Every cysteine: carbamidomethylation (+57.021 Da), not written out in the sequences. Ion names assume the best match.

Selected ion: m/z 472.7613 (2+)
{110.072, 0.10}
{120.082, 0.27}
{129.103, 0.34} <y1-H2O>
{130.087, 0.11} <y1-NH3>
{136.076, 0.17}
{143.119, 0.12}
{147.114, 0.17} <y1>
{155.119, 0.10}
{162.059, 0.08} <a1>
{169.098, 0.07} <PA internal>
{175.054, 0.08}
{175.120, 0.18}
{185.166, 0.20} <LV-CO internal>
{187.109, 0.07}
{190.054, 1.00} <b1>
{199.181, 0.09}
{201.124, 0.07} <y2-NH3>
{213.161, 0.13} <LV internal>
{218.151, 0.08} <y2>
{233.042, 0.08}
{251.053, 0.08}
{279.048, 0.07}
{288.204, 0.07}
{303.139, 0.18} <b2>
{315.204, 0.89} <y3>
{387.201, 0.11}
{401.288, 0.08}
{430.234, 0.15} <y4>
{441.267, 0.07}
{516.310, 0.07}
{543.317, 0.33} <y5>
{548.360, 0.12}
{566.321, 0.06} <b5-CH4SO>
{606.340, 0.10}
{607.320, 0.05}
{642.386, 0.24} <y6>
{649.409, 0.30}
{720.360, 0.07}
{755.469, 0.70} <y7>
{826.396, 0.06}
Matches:
#1 [+42.0106]-M[+15.9949]LVIDPAK, probability 99%
Modified residues: acetylation on the N-terminus and oxidation on M1
Calculated mass: 943.5049 Da
Error: +3.4 ppm
Bonds covered: 7 of 7
Taxon: Homo sapiens
Precursor neutral mass: 943.508 Da
Residues the ladder does not order: none

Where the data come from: The analysed material came from Homo sapiens. Proteins were subjected to digestion with trypsin. Fragmentation | HCD.